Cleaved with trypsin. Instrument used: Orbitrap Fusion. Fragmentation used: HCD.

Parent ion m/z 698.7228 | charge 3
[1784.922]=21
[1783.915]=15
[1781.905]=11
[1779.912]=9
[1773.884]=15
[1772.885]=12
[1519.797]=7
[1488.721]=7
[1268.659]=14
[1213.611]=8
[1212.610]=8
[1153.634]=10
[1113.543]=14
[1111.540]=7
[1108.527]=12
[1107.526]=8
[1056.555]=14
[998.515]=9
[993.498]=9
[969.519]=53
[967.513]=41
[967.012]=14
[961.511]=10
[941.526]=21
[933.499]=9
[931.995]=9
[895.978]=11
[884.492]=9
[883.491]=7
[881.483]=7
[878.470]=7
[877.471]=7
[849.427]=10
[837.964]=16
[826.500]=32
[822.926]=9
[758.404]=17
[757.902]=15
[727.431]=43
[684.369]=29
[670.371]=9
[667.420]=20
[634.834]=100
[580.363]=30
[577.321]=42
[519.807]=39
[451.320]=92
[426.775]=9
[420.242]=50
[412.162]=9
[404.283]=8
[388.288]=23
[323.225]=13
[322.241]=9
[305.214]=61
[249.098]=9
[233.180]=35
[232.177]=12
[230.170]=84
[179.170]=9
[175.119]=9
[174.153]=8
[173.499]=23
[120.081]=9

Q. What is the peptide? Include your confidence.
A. [TMTpro]-DK[TMTpro]ADDDVFEK[TMTpro]
Estimated confidence: 99%
Other contenders: none

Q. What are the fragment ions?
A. {"634.83": "b6++", "451.32": "y1+", "305.21": "whole tag", "420.24": "b1+", "727.43": "y3+", "577.32": "b5++", "519.81": "b4++", "826.50": "y4+", "580.36": "y2+", "684.37": "b7++", "941.53": "y5+", "758.40": "b8++ iso1", "837.96": "y9++", "757.90": "b8++", "1056.56": "y6+", "1268.66": "b6+", "1153.63": "b5+", "426.78": "b2++", "120.08": "F immonium"}

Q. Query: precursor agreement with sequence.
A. The calculated m/z comes out at 698.7227, for an error of +0.2 ppm.

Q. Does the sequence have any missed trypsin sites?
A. Yes: after K2 (1 in all).

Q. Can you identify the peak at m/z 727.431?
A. The peak at m/z 727.431 is assigned to y3+, which represents the last 3 residues (FEK), charge 1+.